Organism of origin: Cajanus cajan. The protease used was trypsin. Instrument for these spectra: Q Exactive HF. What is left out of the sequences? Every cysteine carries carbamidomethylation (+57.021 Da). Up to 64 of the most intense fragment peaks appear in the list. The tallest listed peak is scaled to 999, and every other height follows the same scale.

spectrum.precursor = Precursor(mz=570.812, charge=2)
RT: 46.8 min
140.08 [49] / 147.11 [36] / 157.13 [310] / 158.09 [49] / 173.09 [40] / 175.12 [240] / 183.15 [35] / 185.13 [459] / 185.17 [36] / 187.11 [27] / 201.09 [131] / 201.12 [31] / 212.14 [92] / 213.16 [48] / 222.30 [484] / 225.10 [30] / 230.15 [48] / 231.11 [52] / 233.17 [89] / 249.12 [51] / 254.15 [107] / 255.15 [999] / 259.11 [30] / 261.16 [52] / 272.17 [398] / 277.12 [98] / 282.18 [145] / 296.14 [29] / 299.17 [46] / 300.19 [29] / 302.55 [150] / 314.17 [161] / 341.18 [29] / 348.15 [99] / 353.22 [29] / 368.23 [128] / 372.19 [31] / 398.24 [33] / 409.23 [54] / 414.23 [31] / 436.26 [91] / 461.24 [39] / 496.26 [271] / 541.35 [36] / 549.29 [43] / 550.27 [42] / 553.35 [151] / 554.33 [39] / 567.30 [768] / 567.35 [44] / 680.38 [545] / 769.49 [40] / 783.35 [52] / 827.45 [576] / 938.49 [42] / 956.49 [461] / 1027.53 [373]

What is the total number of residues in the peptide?
10 residues in total.

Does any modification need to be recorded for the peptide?
No reportable modification.

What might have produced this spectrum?
IAEFLASHPR [0.99]

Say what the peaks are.
a2 at 157.13, y1-NH3 at 158.09, internal AE-CO at 173.09, y1 at 175.12, b2 at 185.13, internal AE at 201.09, internal SH at 225.10, internal FL-CO at 233.17, internal EF-CO at 249.12, y2-NH3 at 255.15, internal EF-H2O at 259.11, internal FL at 261.16, y2 at 272.17, internal EF at 277.12, internal ASH at 296.14, b3 at 314.17, internal AEF at 348.15, y3 at 409.23, y7++ at 414.23, b4 at 461.24, y4 at 496.26, y5-H2O at 549.29, y5-NH3 at 550.27, y5 at 567.30, y6 at 680.38, y7 at 827.45, y8-H2O at 938.49, y8 at 956.49, y9 at 1027.53